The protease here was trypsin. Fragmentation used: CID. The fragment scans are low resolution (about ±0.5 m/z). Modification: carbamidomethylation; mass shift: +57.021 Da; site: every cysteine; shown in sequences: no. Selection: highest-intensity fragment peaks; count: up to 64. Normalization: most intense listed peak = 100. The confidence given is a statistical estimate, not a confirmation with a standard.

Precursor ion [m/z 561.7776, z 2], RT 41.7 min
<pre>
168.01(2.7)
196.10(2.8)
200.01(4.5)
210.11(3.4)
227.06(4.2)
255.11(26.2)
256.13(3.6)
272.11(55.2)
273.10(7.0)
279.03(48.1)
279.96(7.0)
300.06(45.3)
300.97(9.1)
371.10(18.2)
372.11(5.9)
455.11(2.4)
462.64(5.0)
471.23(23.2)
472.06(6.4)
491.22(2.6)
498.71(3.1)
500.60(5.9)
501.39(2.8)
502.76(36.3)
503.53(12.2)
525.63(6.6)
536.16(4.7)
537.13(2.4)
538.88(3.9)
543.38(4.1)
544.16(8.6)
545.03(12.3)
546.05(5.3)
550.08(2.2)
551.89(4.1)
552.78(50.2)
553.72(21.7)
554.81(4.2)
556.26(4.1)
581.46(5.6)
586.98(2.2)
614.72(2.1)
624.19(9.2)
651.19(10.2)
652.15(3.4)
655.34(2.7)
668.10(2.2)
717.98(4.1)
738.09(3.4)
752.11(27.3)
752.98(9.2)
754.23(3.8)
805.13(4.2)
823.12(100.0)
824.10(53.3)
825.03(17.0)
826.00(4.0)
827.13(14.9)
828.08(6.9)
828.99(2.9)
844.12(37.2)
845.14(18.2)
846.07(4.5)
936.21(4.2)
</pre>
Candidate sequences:
1) WLATDKEPY [confident, 99%]
Precursor mass error: +1.2 ppm
Neutral mass: 1121.541 Da
Cleavage: one end was not made by the enzyme
Residues the ladder does not order: W1-L2, K6-E7
Annotation:
<pre>
168.01(2.7) (?)
196.10(2.8) (?)
200.01(4.5) (?)
210.11(3.4) (?)
227.06(4.2) (?)
255.11(26.2) (?)
256.13(3.6) (?)
272.11(55.2) (a2)
273.10(7.0) (?)
279.03(48.1) (y2)
279.96(7.0) (?)
300.06(45.3) (b2)
300.97(9.1) (?)
371.10(18.2) (b3)
372.11(5.9) (b3 13C)
455.11(2.4) (?)
462.64(5.0) (?)
471.23(23.2) (b8++)
472.06(6.4) (?)
491.22(2.6) (?)
498.71(3.1) (?)
500.60(5.9) (?)
501.39(2.8) (?)
502.76(36.3) (?)
503.53(12.2) (?)
525.63(6.6) (?)
536.16(4.7) (y4)
537.13(2.4) (?)
538.88(3.9) (?)
543.38(4.1) (?)
544.16(8.6) (?)
545.03(12.3) (?)
546.05(5.3) (?)
550.08(2.2) (?)
551.89(4.1) (?)
552.78(50.2) (parent-H2O++)
553.72(21.7) (?)
554.81(4.2) (?)
556.26(4.1) (?)
581.46(5.6) (?)
586.98(2.2) (?)
614.72(2.1) (?)
624.19(9.2) (?)
651.19(10.2) (y5)
652.15(3.4) (y5 13C)
655.34(2.7) (?)
668.10(2.2) (?)
717.98(4.1) (?)
738.09(3.4) (?)
752.11(27.3) (y6)
752.98(9.2) (y6 13C)
754.23(3.8) (?)
805.13(4.2) (?)
823.12(100.0) (y7)
824.10(53.3) (y7 13C)
825.03(17.0) (?)
826.00(4.0) (?)
827.13(14.9) (?)
828.08(6.9) (?)
828.99(2.9) (?)
844.12(37.2) (?)
845.14(18.2) (?)
846.07(4.5) (?)
936.21(4.2) (?)
</pre>